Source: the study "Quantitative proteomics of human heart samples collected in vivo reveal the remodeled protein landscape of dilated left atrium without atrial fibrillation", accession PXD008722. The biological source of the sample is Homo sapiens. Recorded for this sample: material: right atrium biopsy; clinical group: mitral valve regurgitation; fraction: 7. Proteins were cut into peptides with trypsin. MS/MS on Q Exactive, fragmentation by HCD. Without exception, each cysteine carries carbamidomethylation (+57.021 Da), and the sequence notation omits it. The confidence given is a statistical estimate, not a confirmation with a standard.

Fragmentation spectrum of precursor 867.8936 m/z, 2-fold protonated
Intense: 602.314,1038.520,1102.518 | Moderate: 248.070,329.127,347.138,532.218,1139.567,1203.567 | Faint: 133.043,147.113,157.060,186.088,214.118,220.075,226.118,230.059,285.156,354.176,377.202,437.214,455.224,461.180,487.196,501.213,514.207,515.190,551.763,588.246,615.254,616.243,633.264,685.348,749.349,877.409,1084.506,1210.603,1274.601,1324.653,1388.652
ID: CSVNATPQQM[Oxidation]PQTEK (confidence 99%)
Modified residues: oxidation on M10; Molecular formula: C69H115N21O27S2; Explained intensity: 97%; Bond coverage: 10 of 14; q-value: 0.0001; Precursor neutral mass: 1733.773 Da
Peak identities: a1 at 133.04, y1 at 147.11, internal-NA at 186.09, internal-VN at 214.12, a2 at 220.08, internal-PQ at 226.12, b2-H2O at 230.06, b2 at 248.07, internal-VNA at 285.16, b3-H2O at 329.13, b3 at 347.14, internal-PQQ at 354.18, y3 at 377.20, internal-TPQQ at 455.22, b4 at 461.18, internal-PQQM[Oxidation] at 501.21, b5-H2O at 514.21, b5-NH3 at 515.19, b5 at 532.22, y9^2+ at 551.76, y5 at 602.31, b6-H2O at 615.25, b6-NH3 at 616.24, b6 at 633.26, y6-CH4SO at 685.35, y6 at 749.35, y7 at 877.41, y9-CH4SO at 1038.52, y9-H2O at 1084.51, y9 at 1102.52, y10-CH4SO at 1139.57, y10 at 1203.57, y11-CH4SO at 1210.60, y11 at 1274.60, y12-CH4SO at 1324.65, y12 at 1388.65